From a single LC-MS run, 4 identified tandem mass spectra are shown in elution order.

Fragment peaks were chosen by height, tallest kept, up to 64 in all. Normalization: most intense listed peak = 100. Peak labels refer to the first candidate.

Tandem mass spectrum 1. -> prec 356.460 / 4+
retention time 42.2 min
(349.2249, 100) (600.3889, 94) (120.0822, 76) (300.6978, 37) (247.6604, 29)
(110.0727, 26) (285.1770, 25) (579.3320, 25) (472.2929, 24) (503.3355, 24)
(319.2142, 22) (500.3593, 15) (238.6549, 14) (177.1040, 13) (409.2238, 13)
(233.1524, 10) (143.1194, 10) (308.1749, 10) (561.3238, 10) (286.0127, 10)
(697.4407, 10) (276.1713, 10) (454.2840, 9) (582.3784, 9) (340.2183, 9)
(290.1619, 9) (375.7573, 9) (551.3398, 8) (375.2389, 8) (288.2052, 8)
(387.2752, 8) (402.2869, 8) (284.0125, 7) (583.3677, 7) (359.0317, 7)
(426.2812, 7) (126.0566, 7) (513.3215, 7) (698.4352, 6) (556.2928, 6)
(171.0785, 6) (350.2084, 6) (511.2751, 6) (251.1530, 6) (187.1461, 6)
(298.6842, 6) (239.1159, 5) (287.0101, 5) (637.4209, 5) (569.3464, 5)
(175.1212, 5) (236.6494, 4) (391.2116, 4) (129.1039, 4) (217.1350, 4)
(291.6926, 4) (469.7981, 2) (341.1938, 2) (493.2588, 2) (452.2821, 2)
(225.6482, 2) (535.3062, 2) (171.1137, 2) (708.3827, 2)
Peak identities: 349.2249 [y6++], 600.3889 [y5], 120.0822 [imm. F], 300.6978 [y5++], 110.0727 [imm. H], 579.3320 [b6], 503.3355 [y4], 409.2238 [b4], 233.1524 [y6+++], 143.1194 [a2], 308.1749 [b3], 561.3238 [b6-H2O], 697.4407 [y6], 454.2840 [int. PTVR], 582.3784 [y5-H2O], 340.2183 [y6-H2O++], 290.1619 [b3-H2O], 551.3398 [a6], 402.2869 [y3], 583.3677 [y5-NH3], 251.1530 [int. IH], 239.1159 [int. HT], 391.2116 [b4-H2O], 129.1039 [y1-H2O], 291.6926 [y5-H2O++], 171.1137 [b2]
Hits: {"GIHTLGFPPTVRK": "highly likely, 90%"}
Cleavages seen: 8 of 12

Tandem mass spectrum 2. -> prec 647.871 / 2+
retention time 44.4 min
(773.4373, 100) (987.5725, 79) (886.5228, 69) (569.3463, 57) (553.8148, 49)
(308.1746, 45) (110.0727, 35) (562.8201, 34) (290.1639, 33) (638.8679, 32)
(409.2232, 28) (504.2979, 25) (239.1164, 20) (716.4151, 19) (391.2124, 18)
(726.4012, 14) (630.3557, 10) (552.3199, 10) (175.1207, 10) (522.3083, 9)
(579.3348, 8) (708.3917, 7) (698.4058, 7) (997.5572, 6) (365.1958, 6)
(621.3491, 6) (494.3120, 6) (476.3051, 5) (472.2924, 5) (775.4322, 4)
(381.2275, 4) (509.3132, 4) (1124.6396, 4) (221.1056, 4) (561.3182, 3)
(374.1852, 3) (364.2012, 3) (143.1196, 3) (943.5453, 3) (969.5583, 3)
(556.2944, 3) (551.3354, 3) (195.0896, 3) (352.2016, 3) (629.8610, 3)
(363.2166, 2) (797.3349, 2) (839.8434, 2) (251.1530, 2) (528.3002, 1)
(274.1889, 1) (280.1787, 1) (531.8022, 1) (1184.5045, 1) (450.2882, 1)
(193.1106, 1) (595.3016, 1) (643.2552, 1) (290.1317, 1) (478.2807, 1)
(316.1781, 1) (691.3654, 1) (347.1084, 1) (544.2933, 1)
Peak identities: 773.4373 [y7], 987.5725 [y9], 886.5228 [y8], 569.3463 [y5], 553.8148 [y10-H2O++], 308.1746 [b3], 110.0727 [imm. H], 562.8201 [y10++], 638.8679 [p-H2O++], 409.2232 [b4], 504.2979 [b5-H2O], 239.1164 [int. HT], 716.4151 [y6], 391.2124 [b4-H2O], 726.4012 [b7], 552.3199 [y5-NH3], 175.1207 [y1], 522.3083 [b5], 579.3348 [b6], 708.3917 [b7-H2O], 698.4058 [y6-H2O], 494.3120 [a5], 472.2924 [y4], 381.2275 [a4], 1124.6396 [y10], 221.1056 [int. HT-H2O], 561.3182 [b6-H2O], 143.1196 [a2], 969.5583 [y9-H2O], 551.3354 [y5-H2O], 352.2016 [int. IHT], 251.1530 [int. IH], 274.1889 [y2], 280.1787 [a3]
Hits: {"GIHTLGFPPTVR": "almost certain, 99%"}
Cleavages seen: 9 of 11

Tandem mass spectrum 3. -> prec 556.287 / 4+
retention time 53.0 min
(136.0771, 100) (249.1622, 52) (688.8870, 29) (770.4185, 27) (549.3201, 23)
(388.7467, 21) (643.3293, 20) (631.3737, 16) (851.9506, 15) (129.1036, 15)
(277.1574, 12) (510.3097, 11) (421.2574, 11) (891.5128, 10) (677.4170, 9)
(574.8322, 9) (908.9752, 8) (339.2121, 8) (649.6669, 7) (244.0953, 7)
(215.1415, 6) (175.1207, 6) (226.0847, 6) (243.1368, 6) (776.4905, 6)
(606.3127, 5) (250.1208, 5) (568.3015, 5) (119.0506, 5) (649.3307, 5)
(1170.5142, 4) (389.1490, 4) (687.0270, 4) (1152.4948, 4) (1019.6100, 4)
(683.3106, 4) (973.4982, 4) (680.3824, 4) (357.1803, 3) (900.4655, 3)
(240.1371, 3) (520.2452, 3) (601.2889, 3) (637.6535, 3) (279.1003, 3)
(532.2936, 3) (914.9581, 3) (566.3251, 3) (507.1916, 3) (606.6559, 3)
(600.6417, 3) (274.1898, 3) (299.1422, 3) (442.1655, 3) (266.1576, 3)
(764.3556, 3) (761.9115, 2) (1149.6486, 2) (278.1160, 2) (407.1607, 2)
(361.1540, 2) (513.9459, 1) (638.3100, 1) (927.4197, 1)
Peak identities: 136.0771 [imm. Y], 249.1622 [a2], 688.8870 [y11++], 770.4185 [y12++], 631.3737 [y10++], 851.9506 [y13++], 277.1574 [b2], 421.2574 [y3], 574.8322 [y9++], 908.9752 [y14++], 649.6669 [y15+++ iso1], 175.1207 [y1], 606.3127 [y14+++], 568.3015 [y13+++], 649.3307 [y15+++], 687.0270 [y16+++], 683.3106 [b5], 973.4982 [y15++], 680.3824 [y11-NH3++], 900.4655 [y14-NH3++], 520.2452 [b4], 601.2889 [b14+++], 566.3251 [y9-NH3++], 274.1898 [y2], 764.3556 [b12-NH3++], 761.9115 [y12-NH3++], 513.9459 [y12+++]
Hits: {"YLENYYDLKKDVKQ[Deamidated]FVR": "highly likely, 90%"}
Cleavages seen: 11 of 16

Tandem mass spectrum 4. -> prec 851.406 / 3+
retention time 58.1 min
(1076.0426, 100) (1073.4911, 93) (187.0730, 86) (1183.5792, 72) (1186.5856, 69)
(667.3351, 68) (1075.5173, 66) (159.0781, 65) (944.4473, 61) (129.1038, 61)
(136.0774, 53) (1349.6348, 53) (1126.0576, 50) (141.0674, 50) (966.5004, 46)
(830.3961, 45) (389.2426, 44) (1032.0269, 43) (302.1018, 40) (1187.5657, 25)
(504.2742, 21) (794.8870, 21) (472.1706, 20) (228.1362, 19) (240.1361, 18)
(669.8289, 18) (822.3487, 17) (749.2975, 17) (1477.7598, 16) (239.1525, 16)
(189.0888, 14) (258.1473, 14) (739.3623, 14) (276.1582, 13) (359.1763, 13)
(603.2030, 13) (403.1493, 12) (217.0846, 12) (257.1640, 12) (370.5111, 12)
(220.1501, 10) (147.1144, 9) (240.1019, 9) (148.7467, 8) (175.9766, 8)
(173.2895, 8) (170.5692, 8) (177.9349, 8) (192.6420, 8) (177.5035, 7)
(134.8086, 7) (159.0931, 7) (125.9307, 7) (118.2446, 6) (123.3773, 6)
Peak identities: 187.0730 [b2], 1183.5792 [y19++], 1186.5856 [y9], 159.0781 [a2], 129.1038 [y1-H2O], 136.0774 [imm. Y], 1126.0576 [y18++], 966.5004 [y15++], 1032.0269 [y16++], 302.1018 [b3], 794.8870 [y12-NH3++], 472.1706 [b5-H2O], 1477.7598 [y11], 359.1763 [int. MNL], 603.2030 [b6-H2O], 403.1493 [b4], 147.1144 [y1]
Hits: {"GEDTSMNLVQKYLEN[Deamidated]YYDLKK": "highly likely, 85%"}
Cleavages seen: 8 of 20

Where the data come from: Sampled organism(s): Homo sapiens. Digestion was done with trypsin. The peptide ions were fragmented by HCD.